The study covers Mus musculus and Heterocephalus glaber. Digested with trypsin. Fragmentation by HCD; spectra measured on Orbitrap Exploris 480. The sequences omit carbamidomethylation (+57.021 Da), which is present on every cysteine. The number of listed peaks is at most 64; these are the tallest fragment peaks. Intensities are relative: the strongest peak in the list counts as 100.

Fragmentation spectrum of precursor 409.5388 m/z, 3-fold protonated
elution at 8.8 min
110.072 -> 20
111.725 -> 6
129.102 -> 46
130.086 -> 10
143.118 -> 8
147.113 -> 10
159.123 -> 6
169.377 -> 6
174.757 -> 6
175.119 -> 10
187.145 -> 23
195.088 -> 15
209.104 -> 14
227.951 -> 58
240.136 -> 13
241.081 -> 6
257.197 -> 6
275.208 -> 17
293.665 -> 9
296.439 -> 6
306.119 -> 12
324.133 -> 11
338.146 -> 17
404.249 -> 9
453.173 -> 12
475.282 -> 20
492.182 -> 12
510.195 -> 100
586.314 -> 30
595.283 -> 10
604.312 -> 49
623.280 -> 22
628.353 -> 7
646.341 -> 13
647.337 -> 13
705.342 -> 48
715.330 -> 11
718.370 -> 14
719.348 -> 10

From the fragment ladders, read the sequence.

Since the precursor at m/z 409.5388 has charge 3+, its neutral mass is 1225.595 Da.

The y ladder begins at 19.018 (water plus a proton) and is read from the C-terminus:
y1 147.113: +128.095 = K
y2 275.208: +128.095 = K
y3 404.249: +129.041 = E
Delta (MH+ - last y): 822.35 = an open gap

b ions in order from the N-terminus, measured from a proton (1.007):
b2 195.088: +194.081 = possibly G + H
b3 324.133: +129.045 = E
b4 453.173: +129.040 = E
b5 510.195: +57.022 = G
b6 623.280: +113.085 = L/I

Given the precursor mass, the b ion at 623.280 and the y ion at 404.249 break bonds that are 200.08 apart: possibly A + E

Partial sequence: [194.081]EEGL[200.08]EKK. L stands for leucine or isoleucine, which have the same mass.

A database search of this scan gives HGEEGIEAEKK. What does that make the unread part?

HG weighs 194.080, for the gap of 194.081.
EA weighs 200.080, for the gap of 200.08.
Whole peptide: calculated 1225.594 Da, measured 1225.595.

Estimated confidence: 0.99
Fragment assignments: 110.072 immonium H | 129.102 y1-H2O | 130.086 y1-NH3 | 147.113 y1 | 195.088 b2 | 257.197 y2-H2O | 275.208 y2 | 293.665 y5-H2O^2 | 306.119 b3-H2O | 324.133 b3 | 404.249 y3 | 453.173 b4 | 492.182 b5-H2O | 510.195 b5 | 586.314 y5-H2O | 595.283 a6 | 623.280 b6